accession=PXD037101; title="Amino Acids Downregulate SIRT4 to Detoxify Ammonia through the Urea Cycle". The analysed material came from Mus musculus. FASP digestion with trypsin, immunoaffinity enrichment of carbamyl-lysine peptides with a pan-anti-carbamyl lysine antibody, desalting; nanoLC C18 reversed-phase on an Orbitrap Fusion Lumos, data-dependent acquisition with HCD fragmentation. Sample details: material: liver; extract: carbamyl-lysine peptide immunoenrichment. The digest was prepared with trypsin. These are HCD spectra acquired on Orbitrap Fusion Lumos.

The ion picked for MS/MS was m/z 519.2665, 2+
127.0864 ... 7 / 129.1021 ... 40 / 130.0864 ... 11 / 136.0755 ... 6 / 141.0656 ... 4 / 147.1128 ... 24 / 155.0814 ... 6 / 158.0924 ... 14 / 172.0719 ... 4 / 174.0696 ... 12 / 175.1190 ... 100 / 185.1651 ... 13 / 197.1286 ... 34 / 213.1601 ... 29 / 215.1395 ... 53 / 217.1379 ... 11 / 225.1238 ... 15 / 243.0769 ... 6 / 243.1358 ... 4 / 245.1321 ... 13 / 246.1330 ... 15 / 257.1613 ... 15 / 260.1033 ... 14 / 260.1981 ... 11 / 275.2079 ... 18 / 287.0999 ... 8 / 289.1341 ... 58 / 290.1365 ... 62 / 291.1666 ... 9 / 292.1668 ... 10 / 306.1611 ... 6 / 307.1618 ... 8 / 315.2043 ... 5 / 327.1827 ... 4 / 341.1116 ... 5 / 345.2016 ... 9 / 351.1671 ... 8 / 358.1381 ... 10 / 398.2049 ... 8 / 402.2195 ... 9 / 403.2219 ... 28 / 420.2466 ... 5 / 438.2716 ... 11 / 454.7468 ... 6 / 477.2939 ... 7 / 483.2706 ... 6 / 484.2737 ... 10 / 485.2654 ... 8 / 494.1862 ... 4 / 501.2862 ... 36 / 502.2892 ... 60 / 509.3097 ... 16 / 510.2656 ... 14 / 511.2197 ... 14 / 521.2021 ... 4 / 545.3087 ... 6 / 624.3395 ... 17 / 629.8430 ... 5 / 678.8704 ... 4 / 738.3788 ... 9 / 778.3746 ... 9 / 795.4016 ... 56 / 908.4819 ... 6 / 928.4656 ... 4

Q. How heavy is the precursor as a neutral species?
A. M = (m/z − 1.00728) × 2 = 1036.518 Da.

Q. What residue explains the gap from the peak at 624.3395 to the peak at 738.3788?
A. Spacing 114.0393 -> asparagine (N), residue mass 114.0429.

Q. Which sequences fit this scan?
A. ELGNDAYKK
Certainty: 99%

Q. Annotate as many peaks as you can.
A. {"y1": 147.1128, "y2": 275.2079, "y3": 438.2716, "y4": 509.3097, "y5": 624.3395, "y6": 738.3788, "y7": 795.4016, "y7²⁺": 398.2049, "y8": 908.4819, "y8²⁺": 454.7468, "b2": 243.1358, "y1-H2O": 129.1021, "y1-NH3": 130.0864, "y7-NH3": 778.3746, "b2-H2O": 225.1238, "b5-H2O": 511.2197, "a2": 215.1395, "p-H2O²⁺": 510.2656, "int(GND)": 287.0999, "int(GNDA)": 358.1381, "immonium Y": 136.0755}